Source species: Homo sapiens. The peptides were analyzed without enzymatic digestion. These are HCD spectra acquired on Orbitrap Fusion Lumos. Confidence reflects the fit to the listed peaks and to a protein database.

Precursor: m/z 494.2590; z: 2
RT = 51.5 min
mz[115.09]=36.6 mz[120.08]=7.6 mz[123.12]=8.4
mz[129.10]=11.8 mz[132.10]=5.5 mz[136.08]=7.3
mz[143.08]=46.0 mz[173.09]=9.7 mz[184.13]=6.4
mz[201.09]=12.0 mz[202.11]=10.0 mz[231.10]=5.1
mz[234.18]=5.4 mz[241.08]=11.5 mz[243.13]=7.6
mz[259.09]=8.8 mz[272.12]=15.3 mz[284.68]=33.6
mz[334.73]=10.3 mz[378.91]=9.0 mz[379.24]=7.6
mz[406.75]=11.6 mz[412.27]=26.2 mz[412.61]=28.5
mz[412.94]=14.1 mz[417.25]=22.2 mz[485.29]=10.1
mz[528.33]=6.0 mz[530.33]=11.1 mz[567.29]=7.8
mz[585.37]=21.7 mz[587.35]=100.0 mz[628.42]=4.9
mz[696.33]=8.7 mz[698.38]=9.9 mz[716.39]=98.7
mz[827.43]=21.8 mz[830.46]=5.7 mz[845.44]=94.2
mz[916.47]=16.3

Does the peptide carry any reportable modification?
No.

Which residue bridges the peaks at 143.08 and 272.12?
The two peaks differ by 129.04; this matches glutamate (E), residue mass 129.04.

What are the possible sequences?
AAEEGLREL
Chance of being right: 0.99
Alternatives: none in contention

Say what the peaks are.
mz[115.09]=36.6 [a2] mz[120.08]=7.6 [none] mz[123.12]=8.4 [none]
mz[129.10]=11.8 [none] mz[132.10]=5.5 [y1] mz[136.08]=7.3 [none]
mz[143.08]=46.0 [b2] mz[173.09]=9.7 [int(AE-CO)] mz[184.13]=6.4 [none]
mz[201.09]=12.0 [int(AE)] mz[202.11]=10.0 [none] mz[231.10]=5.1 [int(EE-CO)]
mz[234.18]=5.4 [none] mz[241.08]=11.5 [int(EE-H2O)] mz[243.13]=7.6 [y2-H2O]
mz[259.09]=8.8 [int(EE)] mz[272.12]=15.3 [b3] mz[284.68]=33.6 [none]
mz[334.73]=10.3 [none] mz[378.91]=9.0 [none] mz[379.24]=7.6 [none]
mz[406.75]=11.6 [none] mz[412.27]=26.2 [none] mz[412.61]=28.5 [none]
mz[412.94]=14.1 [none] mz[417.25]=22.2 [y3] mz[485.29]=10.1 [none]
mz[528.33]=6.0 [none] mz[530.33]=11.1 [y4] mz[567.29]=7.8 [none]
mz[585.37]=21.7 [none] mz[587.35]=100.0 [y5] mz[628.42]=4.9 [none]
mz[696.33]=8.7 [none] mz[698.38]=9.9 [y6-H2O] mz[716.39]=98.7 [y6]
mz[827.43]=21.8 [y7-H2O] mz[830.46]=5.7 [none] mz[845.44]=94.2 [y7]
mz[916.47]=16.3 [y8]

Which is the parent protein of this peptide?
Death-associated protein kinase 3 (DAPK3, O43293), residues 334 to 342.

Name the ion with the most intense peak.
Peak m/z 587.35 -> y5: the last 5 residues (GLREL), charge 1+.

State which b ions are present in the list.
b2 and b3.